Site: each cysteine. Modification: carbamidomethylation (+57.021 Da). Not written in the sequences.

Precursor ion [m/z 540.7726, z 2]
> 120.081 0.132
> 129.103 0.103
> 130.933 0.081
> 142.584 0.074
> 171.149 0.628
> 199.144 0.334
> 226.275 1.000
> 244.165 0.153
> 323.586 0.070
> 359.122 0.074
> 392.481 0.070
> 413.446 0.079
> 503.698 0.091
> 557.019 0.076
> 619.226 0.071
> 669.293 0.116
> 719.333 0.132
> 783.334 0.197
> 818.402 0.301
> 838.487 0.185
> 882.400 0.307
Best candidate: VVVNYDM[Oxidation]PK
Reliability: 99%
Formula: C48H77N11O15S | Precursor error: -1.4 ppm | Bonds covered: 4 of 8 | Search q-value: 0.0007 | Neutral mass: 1079.531 Da
Ion assignments: y2 at 244.165, y5 at 669.293, y6 at 783.334, y7 at 882.400, b2 at 199.144, y1-H2O at 129.103, y6-CH4SO at 719.333, y7-CH4SO at 818.402, a2 at 171.149

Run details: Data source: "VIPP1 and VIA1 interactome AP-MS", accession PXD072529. Organisms in this study: Synechocystis sp. PCC 6803 and Chlamydomonas reinhardtii. Sample conditions: extract: co-immunoprecipitation eluate, in-gel trypsin digest. Digestion was done with trypsin. The fragmentation method was HCD.